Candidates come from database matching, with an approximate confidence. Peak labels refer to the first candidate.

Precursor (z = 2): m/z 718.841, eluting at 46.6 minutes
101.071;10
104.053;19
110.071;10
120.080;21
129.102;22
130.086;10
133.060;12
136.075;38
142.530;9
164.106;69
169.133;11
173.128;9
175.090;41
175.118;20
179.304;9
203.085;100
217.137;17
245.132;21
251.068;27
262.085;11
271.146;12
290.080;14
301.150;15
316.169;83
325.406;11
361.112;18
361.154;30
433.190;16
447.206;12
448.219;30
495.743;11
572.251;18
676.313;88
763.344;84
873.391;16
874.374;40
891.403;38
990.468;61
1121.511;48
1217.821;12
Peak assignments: Q immonium at 101.071 | M immonium at 104.053 | F immonium at 120.080 | y1-H2O at 129.102 | y1-NH3 at 130.086 | a2 at 175.090 | b2 at 203.085 | IM-CO internal at 217.137 | IM internal at 245.132 | y3 at 301.150 | b3 at 316.169 | b4 at 447.206 | y4 at 448.219 | y9(2+) at 495.743 | y6 at 676.313 | y7 at 763.344 | y8-H2O at 873.391 | y8-NH3 at 874.374 | y8 at 891.403 | y9 at 990.468 | y10 at 1121.511
Likeliest peptide: MAIMVQSPMFD(-18.01)GK
Conf.: 0.85
Alternatives: none of these 0.15
PTMs: dehydration on D11
Formula: C63H101N15O17S3
Calculated mass: 1435.6662 Da
Intensity explained: 69%
Bond coverage: 8 of 12
Protein match: Poly [ADP-ribose] polymerase 1 (PARP1, P09874)
Residues: 35-47
Organism: Homo sapiens
Observed mass: 1435.667 Da
Order not fixed by the main ion series: M1-A2, P8-M9, D11-K13

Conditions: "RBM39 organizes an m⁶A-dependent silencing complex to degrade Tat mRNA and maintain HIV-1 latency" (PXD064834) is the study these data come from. organism=Homo sapiens. Recorded for this sample: strain: J-Lat 10.6 (latently HIV-1-infected Jurkat); material: cell lysate; extract: RNA pull-down eluate. The proteins underwent trypsin digestion. The instrument was Orbitrap Fusion Lumos, and the fragmentation method was HCD.